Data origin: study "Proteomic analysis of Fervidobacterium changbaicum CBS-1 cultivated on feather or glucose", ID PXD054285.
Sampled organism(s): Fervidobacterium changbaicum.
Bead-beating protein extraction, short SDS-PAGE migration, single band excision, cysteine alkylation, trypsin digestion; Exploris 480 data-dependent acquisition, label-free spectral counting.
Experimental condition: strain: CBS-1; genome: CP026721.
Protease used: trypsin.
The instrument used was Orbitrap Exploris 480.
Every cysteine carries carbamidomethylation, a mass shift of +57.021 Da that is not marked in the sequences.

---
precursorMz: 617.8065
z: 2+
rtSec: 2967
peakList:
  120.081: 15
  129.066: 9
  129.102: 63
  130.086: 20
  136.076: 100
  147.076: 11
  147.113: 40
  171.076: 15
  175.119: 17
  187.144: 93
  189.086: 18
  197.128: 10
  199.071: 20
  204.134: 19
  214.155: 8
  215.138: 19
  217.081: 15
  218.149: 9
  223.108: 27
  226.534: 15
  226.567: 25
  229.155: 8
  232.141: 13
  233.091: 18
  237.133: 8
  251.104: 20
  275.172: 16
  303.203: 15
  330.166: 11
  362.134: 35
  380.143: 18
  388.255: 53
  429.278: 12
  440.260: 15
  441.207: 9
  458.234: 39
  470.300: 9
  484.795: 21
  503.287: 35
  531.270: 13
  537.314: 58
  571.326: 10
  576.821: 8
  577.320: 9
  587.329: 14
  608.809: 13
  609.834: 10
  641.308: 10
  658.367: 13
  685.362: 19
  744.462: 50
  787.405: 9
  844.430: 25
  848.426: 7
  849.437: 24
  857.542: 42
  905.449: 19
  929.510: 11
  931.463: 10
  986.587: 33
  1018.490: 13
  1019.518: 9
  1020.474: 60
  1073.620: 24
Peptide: TIDGYNIPEGR, probability 0.99
Calculated mass: 1233.5990 Da
Error: -0.4 ppm
Explained intensity: 31%
Bonds covered: 8 of 10
From protein: Probable glycine dehydrogenase (decarboxylating) subunit 1 (gcvPA, A0ABX5QQR5)
Protein positions: 34-44
Observed mass: 1233.598 Da
Interpreted peaks: imm. Y 136.076, y1 175.119, a2 187.144, b2-18 197.128, b2 215.138, y2 232.141, b3 330.166, y4-17 441.207, y4 458.234, y5 571.326, prec-18^2+ 608.809, y6 685.362, y7 848.426, y8 905.449, y9 1020.474